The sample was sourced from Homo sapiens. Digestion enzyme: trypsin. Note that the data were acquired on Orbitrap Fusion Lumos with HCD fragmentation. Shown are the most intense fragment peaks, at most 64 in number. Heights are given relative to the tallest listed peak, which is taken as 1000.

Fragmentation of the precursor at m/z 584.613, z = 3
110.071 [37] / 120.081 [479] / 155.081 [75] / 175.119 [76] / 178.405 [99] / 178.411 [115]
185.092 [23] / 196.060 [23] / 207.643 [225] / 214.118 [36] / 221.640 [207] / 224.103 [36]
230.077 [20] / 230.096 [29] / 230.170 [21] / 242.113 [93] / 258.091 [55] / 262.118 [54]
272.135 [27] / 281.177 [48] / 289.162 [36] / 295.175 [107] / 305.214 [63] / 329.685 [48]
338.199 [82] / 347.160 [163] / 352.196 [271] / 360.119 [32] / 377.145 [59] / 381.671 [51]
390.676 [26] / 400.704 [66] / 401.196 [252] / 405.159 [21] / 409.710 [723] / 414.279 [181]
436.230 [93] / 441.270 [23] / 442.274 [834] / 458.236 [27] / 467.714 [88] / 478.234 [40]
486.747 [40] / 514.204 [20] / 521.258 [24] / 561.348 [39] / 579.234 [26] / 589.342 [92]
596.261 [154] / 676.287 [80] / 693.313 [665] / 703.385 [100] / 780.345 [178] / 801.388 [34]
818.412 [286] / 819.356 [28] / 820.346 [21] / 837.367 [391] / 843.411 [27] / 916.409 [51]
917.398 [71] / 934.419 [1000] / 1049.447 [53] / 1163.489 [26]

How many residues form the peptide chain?
12 residues long.

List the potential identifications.
(+304.21)-HFNDPGSPC(+57.02)FNR
Reliability: secure

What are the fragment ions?
* 175.12 = y1
* 289.16 = y2
* 436.23 = y3
* 596.26 = y4
* 693.31 = y5
* 347.16 = y5++
* 780.35 = y6
* 390.68 = y6++
* 837.37 = y7
* 934.42 = y8
* 467.71 = y8++
* 1049.45 = y9
* 1163.49 = y10
* 442.27 = b1
* 221.64 = b1++
* 589.34 = b2
* 295.18 = b2++
* 703.39 = b3
* 352.20 = b3++
* 818.41 = b4
* 409.71 = b4++
* 458.24 = b5++
* 486.75 = b6++
* 272.14 = y2-NH3
* 579.23 = y4-NH3
* 676.29 = y5-NH3
* 381.67 = y6-H2O++
* 819.36 = y7-H2O
* 820.35 = y7-NH3
* 916.41 = y8-H2O
* 917.40 = y8-NH3
* 801.39 = b4-NH3
* 400.70 = b4-H2O++
* 401.20 = b4-NH3++
* 478.23 = b6-NH3++
* 521.26 = b7-H2O++
* 414.28 = a1
* 561.35 = a2
* 155.08 = PG internal
* 185.09 = SP internal
* 224.10 = PGS-H2O internal
* 230.08 = ND internal
* 230.10 = PC(+57.02)-CO internal
* 242.11 = PGS internal
* 258.09 = PC(+57.02) internal
* 262.12 = FN internal
* 377.15 = FND internal
* 405.16 = PC(+57.02)F internal
* 110.07 = Imm-H
* 120.08 = Imm-F
* 305.21 = intact tag